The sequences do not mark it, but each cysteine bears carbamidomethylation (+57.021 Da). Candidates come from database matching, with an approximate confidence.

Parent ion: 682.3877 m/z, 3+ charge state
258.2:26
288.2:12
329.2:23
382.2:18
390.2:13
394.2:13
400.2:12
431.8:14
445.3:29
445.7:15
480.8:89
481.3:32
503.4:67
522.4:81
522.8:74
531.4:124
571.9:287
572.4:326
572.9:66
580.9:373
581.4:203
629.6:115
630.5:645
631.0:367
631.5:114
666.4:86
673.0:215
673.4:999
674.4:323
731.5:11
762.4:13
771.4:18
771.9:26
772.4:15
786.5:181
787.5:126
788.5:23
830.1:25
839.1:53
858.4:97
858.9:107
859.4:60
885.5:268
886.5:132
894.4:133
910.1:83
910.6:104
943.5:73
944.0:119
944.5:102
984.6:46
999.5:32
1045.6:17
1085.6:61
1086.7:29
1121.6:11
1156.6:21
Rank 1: LLAAHRGGIATVVIPADNEK (99%)
PTMs: none
Elemental formula: C90H153N27O27
Theoretical neutral mass: 2044.1429 Da
Cleavages seen: 8 of 19
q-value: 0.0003
From protein: Lon protease (lon, A0A1E7YVH2)
Protein's organism: Acidithiobacillus caldus
Stretches of unproven order: H5-I9, P15-K20
Peak identities: 258.2 y2-H2O; 445.3 b9++; 480.8 b10++; 522.4 b11-H2O++; 531.4 b11++; 571.9 b12-H2O++; 580.9 b12++; 630.5 b13++; 673.4 y6; 674.4 y6 13C; 786.5 y7; 830.1 y16-H2O++; 839.1 y16++; 885.5 y8; 886.5 y8 13C; 910.1 y18++; 984.6 y9; 1085.6 y10; 1086.7 y10 13C; 1156.6 y11

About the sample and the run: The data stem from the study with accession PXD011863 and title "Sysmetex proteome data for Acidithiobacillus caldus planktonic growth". The sample originates from Acidithiobacillus caldus. Experimental condition: material: planktonic cells. The enzyme used for digestion was trypsin. Data were collected on LTQ Orbitrap Elite. The fragment scans are low resolution (about ±0.5 m/z).